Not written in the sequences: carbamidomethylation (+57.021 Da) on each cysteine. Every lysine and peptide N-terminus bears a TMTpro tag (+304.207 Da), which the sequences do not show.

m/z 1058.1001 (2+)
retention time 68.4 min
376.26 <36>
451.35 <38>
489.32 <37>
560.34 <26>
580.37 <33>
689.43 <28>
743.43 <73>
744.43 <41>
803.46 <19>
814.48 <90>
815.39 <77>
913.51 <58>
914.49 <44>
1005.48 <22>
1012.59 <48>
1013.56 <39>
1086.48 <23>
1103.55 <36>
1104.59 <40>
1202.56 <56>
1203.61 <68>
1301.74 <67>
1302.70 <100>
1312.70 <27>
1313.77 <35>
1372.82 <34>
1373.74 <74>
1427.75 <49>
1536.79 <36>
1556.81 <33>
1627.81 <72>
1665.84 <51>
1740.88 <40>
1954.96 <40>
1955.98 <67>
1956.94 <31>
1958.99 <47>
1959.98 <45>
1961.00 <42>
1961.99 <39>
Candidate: AIAENGGSVVVAYEK
How sure: very strong, 99%
Mods: only the fixed ones
Chemical formula: C82[13C]14H157N19[15N]4O29
Mass error: -0.6 ppm
Bond coverage: 11 of 14
Organism: Streptomyces formicae
Measured neutral mass: 2114.186 Da
Order taken from the database: G6-V9
Labelled peaks:
b1: 376.26
y1: 451.35
b2: 489.32
b3: 560.34
y2: 580.37
b4: 689.43
y3: 743.43
y3+i: 744.43
b5: 803.46
y4: 814.48
y5: 913.51
y6: 1012.59
y6+i: 1013.56
b9-NH3: 1086.48
b9: 1103.55
b10: 1202.56
b11: 1301.74
y10: 1312.70
b12: 1372.82

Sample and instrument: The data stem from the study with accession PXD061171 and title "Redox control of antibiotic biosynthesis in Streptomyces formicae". Organism(s): Streptomyces formicae. Conditions of this sample: material: whole-cell biomass; medium: SFM agar; time: 5 days growth. The sample was digested using trypsin. Spectra were recorded on Orbitrap Eclipse using CID fragmentation. MS2 resolution: low (0.5 m/z tolerance).